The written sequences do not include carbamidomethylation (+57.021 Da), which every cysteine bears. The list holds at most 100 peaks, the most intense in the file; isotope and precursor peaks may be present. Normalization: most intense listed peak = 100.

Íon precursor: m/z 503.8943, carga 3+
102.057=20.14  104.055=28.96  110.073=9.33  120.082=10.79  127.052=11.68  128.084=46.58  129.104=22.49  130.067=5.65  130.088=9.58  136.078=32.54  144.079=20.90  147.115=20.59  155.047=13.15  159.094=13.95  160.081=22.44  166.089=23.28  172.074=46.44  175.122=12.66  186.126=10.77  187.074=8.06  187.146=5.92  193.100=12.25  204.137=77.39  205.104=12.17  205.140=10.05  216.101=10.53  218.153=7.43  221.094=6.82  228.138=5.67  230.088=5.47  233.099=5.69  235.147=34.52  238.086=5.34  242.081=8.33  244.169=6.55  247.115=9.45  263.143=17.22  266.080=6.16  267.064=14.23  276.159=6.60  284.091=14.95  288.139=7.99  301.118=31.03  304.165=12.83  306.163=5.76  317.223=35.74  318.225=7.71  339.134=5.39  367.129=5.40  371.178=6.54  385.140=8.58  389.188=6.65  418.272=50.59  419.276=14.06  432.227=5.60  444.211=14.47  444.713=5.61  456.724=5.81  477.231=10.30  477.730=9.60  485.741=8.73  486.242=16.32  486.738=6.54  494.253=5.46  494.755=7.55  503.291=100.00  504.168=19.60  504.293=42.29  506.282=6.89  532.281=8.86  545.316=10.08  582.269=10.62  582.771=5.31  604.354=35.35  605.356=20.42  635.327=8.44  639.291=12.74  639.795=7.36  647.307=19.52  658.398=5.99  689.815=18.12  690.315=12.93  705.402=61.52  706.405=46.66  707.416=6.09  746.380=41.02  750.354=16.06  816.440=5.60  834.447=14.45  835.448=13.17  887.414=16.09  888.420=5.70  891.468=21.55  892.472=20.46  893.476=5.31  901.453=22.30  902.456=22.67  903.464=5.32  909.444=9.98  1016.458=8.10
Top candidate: MTNFEHDESIMR (very high)
Modified residues: none
Calculated monoisotopic mass: 1508.6388 Da
Mass error: +14.7 ppm
Intensity explained: 15%
Backbone bonds with an ion: 10 of 11
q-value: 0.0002
Peak identities:
| m/z | ion |
|---|---|
| 102.057 | imm E |
| 104.055 | imm M |
| 110.073 | imm H |
| 120.082 | imm F |
| 175.122 | y1 |
| 205.104 | a2 |
| 233.099 | b2 |
| 306.163 | y2 |
| 444.211 | y7^2 |
| 444.713 | y7^2 iso1 |
| 506.282 | y4 |
| 582.269 | y9^2 |
| 582.771 | y9^2 iso1 |
| 635.327 | y5 |
| 639.291 | y10^2 |
| 639.795 | y10^2 iso1 |
| 689.815 | y11^2 |
| 690.315 | y11^2 iso1 |
| 750.354 | y6 |
| 887.414 | y7 |
| 888.420 | y7 iso1 |
| 1016.458 | y8 |
Further peaks fit a co-eluting peptide: NGETWTIGK, 2+, precursor 503.26. Ions: y1 147.115, b2 172.074, y2 204.137, b3 301.118, y3 317.223, y4 418.272, y5 604.354, y6 705.402, y7 834.447, y8 891.468

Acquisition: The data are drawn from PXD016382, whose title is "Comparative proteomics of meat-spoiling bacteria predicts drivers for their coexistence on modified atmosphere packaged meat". The sample: material: bacterial cells; medium: meat simulation medium; time: exponential growth phase. Cleaved with trypsin. Measured on Q Exactive HF-X (HCD).